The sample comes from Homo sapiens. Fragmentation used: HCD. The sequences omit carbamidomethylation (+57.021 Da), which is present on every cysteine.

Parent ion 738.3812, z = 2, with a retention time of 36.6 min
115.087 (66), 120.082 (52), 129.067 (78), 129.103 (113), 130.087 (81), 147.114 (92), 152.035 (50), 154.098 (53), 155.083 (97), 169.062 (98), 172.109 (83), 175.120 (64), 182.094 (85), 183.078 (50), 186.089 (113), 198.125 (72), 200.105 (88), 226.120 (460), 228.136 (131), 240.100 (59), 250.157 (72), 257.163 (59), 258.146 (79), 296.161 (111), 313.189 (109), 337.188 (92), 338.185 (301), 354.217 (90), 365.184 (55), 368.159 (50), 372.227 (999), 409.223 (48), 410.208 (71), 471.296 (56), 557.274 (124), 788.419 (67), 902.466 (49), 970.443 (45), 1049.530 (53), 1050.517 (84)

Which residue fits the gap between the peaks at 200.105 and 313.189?
The interval measures 113.084 and matches leucine or isoleucine (L/I), residue mass 113.084.

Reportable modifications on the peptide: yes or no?
None.

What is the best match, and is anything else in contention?
1) QALNFNSETVPQK	99%

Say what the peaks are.
372.227 (y3) | 226.120 (internal PQ) | 228.136 (internal LN) | 557.274 (b5-NH3) | 129.103 (y1-H2O) | 296.161 (b3-NH3) | 313.189 (b3) | 147.114 (y1) | 354.217 (y3-H2O) | 200.105 (b2) | 182.094 (b2-H2O) | 172.109 (a2) | 130.087 (y1-NH3) | 258.146 (y2-NH3) | 198.125 (internal PQ-CO) | 410.208 (b4-NH3) | 788.419 (y7) | 257.163 (y2-H2O) | 471.296 (y4) | 1049.530 (y9) | 120.082 (F immonium) | 183.078 (b2-NH3) | 902.466 (y8) | 409.223 (b4-H2O)

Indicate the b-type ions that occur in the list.
b2 and b3.